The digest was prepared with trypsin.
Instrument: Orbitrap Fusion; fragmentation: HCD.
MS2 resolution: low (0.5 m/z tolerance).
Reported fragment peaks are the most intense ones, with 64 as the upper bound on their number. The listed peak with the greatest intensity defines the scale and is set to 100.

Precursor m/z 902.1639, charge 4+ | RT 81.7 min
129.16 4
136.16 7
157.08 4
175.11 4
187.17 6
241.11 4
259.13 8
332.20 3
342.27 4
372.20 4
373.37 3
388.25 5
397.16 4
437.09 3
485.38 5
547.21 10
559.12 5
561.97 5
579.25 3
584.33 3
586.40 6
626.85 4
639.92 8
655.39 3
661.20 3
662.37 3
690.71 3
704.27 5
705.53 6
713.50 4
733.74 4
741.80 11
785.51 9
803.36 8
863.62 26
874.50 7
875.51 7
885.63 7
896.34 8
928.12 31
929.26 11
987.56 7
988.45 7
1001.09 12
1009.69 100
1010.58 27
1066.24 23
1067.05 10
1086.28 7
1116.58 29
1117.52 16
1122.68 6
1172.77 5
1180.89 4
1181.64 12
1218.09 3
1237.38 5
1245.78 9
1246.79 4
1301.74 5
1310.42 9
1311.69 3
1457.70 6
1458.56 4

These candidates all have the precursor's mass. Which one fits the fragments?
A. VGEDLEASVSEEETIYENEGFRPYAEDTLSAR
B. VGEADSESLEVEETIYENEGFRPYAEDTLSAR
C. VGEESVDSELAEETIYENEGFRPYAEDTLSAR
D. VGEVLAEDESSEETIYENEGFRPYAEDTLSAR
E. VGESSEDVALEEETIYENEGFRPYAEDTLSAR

Candidate E. Matches (b and y ions) = 19 for A, 17 for B, 17 for C, 16 for D and 22 for E.

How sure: 0.99
Assigned peaks: 129.16: a2, 136.16: Imm-Y, 175.11: y1, 547.21: y5, 561.97: y10 2+, 639.92: y11 2+, 704.27: b7, 713.50: y12 2+, 741.80: y13 2+, 785.51: b8-H2O, 803.36: b8, 863.62: y15 2+, 874.50: b9, 928.12: y16 2+, 987.56: b10, 1009.69: y17 2+, 1066.24: y18 2+, 1116.58: b11 or y19 2+, 1122.68: y10, 1245.78: y21 2+, 1310.42: y22 2+, 1457.70: b14-H2O, 1458.56: b14-H2O isotope